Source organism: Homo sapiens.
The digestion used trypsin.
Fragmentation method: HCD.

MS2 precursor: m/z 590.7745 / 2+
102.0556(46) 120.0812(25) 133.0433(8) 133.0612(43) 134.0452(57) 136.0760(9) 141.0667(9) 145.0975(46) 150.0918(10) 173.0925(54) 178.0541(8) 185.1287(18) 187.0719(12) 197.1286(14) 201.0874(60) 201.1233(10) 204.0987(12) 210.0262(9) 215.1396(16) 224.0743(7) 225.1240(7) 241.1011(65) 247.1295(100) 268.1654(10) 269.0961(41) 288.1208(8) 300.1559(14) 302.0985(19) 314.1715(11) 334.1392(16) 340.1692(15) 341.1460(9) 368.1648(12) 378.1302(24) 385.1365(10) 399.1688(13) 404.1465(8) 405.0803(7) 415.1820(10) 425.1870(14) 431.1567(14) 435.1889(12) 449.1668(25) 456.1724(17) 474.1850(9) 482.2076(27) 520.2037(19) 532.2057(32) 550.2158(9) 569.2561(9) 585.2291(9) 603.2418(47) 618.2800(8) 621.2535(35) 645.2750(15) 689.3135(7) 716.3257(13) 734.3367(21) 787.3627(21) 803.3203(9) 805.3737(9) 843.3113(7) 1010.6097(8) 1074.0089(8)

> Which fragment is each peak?
102.0556 -> Imm-E, 120.0812 -> Imm-F, 134.0452 -> y1, 145.0975 -> a2, 173.0925 -> b2, 247.1295 -> y2, 300.1559 -> int(DAI), 302.0985 -> int(DDA), 314.1715 -> int(IAE), 334.1392 -> int(AFD), 378.1302 -> int(FDD), 415.1820 -> int(DDAI), 435.1889 -> b4, 449.1668 -> int(AFDD), 532.2057 -> b5-H2O, 550.2158 -> b5, 603.2418 -> b6-H2O, 621.2535 -> b6, 716.3257 -> b7-H2O, 734.3367 -> b7, 787.3627 -> b8-H2O, 805.3737 -> b8

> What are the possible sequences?
TAFDDAIAELD
Confidence: firm
Alternative assignments: none in contention

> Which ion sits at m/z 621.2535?
That's b6 at m/z 621.2535, in other words the first 6 residues (TAFDDA), charge 1+.

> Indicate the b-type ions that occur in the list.
b2, b4, b5, b6, b7 and b8.

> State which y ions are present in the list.
y1 and y2.

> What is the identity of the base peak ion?
At m/z 247.1295: y2, corresponding to the last 2 residues (LD), charge 1+.